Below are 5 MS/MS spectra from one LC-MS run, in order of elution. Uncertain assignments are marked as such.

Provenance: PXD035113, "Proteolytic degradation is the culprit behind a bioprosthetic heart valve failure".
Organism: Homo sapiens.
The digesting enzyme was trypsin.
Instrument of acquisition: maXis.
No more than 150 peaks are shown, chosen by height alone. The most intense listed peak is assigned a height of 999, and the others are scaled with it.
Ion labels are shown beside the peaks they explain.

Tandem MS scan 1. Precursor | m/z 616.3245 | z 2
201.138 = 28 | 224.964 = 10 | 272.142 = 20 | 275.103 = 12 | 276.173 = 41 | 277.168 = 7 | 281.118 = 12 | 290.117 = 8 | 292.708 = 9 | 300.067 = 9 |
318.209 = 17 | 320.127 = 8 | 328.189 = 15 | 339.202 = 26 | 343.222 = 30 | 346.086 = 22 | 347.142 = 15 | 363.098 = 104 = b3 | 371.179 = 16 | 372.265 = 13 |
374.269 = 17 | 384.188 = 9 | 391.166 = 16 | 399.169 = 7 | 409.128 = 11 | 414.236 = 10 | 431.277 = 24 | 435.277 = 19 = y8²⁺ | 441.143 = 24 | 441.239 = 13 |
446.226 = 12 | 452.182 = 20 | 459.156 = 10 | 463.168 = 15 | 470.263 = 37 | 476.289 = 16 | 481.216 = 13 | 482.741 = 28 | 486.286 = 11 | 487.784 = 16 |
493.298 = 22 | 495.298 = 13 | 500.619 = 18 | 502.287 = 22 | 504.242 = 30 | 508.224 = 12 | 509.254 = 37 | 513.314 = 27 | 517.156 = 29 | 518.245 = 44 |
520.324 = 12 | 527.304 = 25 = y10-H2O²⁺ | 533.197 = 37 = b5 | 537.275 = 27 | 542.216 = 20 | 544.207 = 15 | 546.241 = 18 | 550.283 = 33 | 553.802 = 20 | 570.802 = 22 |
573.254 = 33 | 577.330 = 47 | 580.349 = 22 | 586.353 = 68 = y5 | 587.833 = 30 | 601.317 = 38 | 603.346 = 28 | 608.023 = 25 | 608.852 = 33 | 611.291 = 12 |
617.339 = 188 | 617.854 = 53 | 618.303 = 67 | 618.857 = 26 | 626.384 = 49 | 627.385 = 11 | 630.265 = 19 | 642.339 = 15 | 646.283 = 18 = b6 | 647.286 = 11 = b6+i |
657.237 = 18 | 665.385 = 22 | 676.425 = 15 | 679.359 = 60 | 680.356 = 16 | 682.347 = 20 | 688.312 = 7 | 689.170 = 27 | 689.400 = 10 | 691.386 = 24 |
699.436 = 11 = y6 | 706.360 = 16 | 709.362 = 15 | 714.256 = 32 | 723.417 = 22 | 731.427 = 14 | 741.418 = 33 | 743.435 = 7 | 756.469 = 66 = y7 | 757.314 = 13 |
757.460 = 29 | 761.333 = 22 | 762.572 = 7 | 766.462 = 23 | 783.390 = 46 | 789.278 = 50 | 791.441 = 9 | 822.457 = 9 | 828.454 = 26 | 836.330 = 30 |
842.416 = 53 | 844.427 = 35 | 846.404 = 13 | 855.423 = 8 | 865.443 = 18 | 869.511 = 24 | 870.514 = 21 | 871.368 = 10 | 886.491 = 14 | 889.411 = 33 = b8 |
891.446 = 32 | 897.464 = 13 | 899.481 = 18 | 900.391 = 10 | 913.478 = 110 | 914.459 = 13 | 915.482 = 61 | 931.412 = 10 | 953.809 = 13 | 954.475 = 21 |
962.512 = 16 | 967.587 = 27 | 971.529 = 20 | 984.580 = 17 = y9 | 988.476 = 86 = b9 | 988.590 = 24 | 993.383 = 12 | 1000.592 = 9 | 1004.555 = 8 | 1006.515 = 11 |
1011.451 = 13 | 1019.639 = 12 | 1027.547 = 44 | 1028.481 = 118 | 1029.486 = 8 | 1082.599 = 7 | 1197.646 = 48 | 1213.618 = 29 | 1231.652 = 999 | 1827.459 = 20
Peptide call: C[Carbamidomethyl]SDLGLDKVPK
Reliability: 0.70
Competing matches: other (0.30)

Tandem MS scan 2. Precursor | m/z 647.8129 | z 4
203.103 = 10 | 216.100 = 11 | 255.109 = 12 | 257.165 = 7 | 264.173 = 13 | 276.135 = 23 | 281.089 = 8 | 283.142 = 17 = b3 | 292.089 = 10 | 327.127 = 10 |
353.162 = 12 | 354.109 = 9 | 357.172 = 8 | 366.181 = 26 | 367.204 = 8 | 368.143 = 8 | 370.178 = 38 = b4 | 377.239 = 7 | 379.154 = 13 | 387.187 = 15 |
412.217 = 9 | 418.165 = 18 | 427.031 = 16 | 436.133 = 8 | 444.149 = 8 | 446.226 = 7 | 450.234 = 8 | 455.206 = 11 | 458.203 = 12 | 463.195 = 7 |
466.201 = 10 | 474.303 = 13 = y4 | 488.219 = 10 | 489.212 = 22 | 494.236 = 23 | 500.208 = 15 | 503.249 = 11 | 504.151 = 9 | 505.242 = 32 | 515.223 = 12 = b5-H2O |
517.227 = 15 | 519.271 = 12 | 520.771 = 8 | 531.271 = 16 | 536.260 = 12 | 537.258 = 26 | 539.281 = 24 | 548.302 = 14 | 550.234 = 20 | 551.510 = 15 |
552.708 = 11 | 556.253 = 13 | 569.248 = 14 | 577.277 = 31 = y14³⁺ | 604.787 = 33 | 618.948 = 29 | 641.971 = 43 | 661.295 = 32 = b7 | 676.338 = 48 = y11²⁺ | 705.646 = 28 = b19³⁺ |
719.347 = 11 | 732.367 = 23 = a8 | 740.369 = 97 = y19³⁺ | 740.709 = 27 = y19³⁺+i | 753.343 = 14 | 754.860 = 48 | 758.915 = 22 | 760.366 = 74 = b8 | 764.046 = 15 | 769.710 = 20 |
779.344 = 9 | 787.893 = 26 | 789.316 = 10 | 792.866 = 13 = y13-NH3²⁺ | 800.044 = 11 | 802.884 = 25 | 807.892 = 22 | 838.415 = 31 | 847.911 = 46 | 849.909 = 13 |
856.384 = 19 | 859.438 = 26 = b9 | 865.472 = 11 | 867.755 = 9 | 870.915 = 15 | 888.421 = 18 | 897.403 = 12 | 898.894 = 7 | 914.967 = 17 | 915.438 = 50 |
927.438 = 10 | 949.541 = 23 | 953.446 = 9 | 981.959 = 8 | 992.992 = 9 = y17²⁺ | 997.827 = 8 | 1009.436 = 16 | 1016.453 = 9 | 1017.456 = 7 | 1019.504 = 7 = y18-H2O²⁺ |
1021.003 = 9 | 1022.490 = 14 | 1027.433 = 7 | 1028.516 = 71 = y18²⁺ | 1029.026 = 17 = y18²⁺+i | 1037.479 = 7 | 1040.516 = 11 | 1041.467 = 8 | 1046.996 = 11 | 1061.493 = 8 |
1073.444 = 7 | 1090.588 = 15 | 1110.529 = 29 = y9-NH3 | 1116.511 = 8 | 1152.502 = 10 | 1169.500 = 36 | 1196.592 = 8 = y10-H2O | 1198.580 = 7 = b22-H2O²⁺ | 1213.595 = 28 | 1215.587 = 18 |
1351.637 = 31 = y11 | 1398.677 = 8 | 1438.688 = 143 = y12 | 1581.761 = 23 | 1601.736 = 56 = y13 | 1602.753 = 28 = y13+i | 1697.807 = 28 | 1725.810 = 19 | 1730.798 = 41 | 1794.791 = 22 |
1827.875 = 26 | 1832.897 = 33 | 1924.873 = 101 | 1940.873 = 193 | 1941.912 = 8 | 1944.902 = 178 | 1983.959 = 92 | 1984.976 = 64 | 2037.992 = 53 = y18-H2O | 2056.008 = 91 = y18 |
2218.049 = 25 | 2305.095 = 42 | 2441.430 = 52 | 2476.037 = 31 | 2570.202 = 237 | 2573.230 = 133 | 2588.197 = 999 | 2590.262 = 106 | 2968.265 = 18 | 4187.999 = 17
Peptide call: PGQSYAGVVQYSHSQMQEHVSLR
Reliability: 0.90
Competing matches: none in contention
Formula: C111H170N34O36S | Mass error: -0.5 ppm | Intensity explained: 20% | Order not fixed by the main ion series: P1-Q3, H13-H19, V20-R23

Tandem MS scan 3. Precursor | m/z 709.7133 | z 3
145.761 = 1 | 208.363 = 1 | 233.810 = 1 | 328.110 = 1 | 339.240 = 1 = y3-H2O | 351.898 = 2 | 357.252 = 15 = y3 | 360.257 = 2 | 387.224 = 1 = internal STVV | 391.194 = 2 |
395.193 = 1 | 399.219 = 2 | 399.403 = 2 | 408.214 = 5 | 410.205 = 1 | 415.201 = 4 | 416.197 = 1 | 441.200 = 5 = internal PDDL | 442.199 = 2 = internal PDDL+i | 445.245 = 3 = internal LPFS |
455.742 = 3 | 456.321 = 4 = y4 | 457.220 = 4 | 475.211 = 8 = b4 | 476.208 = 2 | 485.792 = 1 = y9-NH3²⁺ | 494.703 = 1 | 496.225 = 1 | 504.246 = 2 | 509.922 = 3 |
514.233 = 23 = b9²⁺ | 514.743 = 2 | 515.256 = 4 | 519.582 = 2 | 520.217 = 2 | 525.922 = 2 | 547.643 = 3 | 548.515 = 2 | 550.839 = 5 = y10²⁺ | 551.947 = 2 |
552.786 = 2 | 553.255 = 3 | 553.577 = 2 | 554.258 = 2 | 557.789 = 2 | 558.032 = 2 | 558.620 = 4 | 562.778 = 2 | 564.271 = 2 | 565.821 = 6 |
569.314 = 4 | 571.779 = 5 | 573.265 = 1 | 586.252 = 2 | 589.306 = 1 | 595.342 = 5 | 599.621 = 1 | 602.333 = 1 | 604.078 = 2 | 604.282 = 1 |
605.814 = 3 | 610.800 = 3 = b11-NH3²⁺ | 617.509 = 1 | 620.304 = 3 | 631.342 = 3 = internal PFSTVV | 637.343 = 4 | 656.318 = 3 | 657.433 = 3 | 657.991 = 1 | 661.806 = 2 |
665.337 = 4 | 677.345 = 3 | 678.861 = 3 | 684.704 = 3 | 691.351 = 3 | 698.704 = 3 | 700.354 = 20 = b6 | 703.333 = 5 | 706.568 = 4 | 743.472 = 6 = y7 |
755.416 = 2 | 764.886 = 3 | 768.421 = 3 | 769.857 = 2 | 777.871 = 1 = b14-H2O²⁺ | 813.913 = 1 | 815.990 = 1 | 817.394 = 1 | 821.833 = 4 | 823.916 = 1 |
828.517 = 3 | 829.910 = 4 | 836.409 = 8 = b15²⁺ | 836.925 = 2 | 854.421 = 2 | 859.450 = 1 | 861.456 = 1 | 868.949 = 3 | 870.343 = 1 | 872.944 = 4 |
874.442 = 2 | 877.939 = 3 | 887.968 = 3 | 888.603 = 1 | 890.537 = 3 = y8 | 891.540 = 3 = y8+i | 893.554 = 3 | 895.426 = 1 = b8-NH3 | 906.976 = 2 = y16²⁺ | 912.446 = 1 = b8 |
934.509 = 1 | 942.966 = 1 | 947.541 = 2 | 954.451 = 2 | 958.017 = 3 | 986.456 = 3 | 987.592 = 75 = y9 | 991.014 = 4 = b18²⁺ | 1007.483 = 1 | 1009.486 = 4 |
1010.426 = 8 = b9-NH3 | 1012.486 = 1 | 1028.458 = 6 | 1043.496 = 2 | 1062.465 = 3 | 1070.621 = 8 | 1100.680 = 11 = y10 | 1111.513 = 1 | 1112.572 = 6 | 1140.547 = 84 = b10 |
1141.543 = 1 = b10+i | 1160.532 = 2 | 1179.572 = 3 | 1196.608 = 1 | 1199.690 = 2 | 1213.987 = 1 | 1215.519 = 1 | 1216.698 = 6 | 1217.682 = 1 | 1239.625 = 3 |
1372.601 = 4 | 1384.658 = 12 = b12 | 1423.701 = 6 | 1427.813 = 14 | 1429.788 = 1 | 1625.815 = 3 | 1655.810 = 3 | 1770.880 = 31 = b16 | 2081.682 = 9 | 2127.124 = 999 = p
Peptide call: GRTC[Carbamidomethyl]PKPDDLPFSTVVPLK
Reliability: 0.90
Competing matches: none in contention
Formula: C95H155N25O28S | Mass error: -0.6 ppm | Intensity explained: 81% | Order not fixed by the main ion series: G1-T3, P5-K6, P7-D8, S13-V15, P17-L18

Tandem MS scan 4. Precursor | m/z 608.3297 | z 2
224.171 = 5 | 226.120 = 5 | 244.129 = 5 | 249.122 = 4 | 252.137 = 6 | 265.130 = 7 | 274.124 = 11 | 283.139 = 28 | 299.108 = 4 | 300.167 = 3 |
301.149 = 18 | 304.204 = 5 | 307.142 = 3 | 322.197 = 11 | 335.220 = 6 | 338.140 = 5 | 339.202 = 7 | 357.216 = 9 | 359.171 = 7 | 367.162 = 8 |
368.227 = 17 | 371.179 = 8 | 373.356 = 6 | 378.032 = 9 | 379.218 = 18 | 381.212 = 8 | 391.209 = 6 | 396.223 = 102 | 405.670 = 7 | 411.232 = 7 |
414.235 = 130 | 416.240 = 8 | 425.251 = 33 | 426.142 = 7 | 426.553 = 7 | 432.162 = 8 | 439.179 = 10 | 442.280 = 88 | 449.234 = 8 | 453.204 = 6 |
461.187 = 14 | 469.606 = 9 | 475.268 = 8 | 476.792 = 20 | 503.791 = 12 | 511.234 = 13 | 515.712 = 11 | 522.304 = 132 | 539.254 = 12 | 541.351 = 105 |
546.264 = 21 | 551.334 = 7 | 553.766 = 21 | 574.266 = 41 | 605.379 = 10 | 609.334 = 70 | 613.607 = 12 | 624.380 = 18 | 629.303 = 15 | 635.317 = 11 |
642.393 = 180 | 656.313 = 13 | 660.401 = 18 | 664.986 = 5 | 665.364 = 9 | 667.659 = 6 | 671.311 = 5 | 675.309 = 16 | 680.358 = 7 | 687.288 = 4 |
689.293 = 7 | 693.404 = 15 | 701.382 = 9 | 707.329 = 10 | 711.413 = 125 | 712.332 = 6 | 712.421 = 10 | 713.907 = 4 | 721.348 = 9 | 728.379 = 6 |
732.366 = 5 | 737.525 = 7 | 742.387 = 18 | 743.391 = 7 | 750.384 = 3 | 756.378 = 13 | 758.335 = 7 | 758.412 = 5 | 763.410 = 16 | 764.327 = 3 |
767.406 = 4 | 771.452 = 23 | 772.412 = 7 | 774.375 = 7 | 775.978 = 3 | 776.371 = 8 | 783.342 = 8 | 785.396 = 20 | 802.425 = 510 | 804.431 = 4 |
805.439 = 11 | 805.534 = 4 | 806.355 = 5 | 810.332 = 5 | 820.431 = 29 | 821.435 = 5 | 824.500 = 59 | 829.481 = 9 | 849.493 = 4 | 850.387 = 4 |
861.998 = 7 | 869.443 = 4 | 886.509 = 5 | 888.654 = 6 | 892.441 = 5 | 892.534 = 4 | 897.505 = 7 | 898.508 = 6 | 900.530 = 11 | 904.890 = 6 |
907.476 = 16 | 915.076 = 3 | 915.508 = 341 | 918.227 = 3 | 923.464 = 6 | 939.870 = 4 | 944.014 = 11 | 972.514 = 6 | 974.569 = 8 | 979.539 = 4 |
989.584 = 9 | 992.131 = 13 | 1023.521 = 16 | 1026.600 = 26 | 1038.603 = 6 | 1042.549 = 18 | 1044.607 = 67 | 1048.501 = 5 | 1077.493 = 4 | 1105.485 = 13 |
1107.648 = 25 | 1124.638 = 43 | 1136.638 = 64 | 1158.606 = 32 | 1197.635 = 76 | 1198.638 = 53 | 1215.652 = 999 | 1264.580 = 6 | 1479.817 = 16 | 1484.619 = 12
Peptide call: unassigned

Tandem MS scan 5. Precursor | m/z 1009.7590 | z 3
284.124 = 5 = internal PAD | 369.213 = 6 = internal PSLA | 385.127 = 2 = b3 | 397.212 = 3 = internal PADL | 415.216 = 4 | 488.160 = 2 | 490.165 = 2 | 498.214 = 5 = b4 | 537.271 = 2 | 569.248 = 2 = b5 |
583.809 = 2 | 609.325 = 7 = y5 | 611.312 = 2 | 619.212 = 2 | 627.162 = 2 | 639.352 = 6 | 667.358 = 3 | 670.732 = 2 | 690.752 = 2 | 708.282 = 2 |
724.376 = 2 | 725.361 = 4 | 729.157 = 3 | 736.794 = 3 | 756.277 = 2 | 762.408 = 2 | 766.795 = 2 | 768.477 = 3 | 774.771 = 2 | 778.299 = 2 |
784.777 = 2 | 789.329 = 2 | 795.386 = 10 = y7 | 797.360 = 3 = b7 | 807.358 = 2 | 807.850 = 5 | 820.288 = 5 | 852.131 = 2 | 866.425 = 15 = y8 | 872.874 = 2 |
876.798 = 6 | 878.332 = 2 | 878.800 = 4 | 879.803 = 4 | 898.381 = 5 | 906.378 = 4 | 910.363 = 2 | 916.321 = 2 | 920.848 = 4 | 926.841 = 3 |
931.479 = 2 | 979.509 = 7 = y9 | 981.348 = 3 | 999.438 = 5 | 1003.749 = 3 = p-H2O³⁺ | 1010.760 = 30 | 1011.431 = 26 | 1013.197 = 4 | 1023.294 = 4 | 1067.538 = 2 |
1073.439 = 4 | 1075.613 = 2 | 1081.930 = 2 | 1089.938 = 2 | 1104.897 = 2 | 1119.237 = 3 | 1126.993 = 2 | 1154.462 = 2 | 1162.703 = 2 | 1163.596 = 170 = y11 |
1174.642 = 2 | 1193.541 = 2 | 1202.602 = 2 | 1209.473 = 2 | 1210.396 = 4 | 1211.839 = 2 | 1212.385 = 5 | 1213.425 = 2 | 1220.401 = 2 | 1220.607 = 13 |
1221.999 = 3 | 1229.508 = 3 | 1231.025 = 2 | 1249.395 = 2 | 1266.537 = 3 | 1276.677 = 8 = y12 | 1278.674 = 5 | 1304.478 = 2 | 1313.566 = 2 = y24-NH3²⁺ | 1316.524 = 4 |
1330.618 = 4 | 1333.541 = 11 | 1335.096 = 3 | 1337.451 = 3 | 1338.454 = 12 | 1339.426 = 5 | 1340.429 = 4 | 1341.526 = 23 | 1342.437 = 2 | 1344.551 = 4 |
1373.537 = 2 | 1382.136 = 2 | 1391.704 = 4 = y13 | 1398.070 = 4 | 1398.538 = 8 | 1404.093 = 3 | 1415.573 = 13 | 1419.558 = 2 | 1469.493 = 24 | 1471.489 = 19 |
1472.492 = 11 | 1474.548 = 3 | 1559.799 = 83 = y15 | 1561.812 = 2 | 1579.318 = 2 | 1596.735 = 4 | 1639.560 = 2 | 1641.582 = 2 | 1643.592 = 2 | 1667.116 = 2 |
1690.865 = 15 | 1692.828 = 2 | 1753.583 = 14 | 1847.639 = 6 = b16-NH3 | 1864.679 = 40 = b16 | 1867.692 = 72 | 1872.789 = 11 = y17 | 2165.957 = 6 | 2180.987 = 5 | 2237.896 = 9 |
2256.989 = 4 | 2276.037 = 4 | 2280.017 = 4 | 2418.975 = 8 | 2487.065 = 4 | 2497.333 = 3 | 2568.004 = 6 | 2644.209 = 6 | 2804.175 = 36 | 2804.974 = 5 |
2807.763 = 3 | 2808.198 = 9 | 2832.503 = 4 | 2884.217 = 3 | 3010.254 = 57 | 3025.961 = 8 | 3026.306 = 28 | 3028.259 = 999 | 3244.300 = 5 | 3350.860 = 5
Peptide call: SHC[Carbamidomethyl]IAEVENDEMPADLPSLAADFVESK and an iron(III) ion in place of three protons (+52.911 Da), position not fixed by the fragments
Reliability: 0.40
Competing matches: other (0.60)